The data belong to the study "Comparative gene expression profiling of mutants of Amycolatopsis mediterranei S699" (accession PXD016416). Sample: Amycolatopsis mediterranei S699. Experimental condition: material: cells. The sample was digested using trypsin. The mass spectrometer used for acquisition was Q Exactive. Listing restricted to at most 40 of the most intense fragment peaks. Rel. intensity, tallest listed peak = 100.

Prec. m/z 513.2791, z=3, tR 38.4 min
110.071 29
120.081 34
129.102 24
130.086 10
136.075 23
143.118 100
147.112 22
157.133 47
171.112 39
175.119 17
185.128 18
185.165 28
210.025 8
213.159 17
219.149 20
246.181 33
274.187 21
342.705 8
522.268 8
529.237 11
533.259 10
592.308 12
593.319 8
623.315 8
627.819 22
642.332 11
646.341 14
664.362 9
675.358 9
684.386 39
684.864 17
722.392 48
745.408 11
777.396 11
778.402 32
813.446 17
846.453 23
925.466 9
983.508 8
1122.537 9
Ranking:
1. AVLAEAHTVLGDDVK, secure
Monoisotopic mass: 1536.8148 Da | Intensity explained: 55% | Protein match: Chromosome segregation-related protein (RAM_07990, A0A9R0NT11) | Neutral mass: 1536.815 Da | Order not fixed by the main ion series: A1-V2, A4-A6, G11-D13
Fragment annotation: 143.118 [a2], 157.133 [int(LA-CO)], 171.112 [b2], 246.181 [y2], 110.071 [Imm-H], 185.165 [int(VL-CO)], 129.102 [y1-H2O], 846.453 [y8], 147.112 [y1], 627.819 [y12²⁺], 185.128 [int(LA)], 213.159 [int(VL)], 646.341 [y6], 745.408 [y7], 130.086 [y1-NH3], 533.259 [y5], 675.358 [y13-H2O²⁺], 983.508 [y9]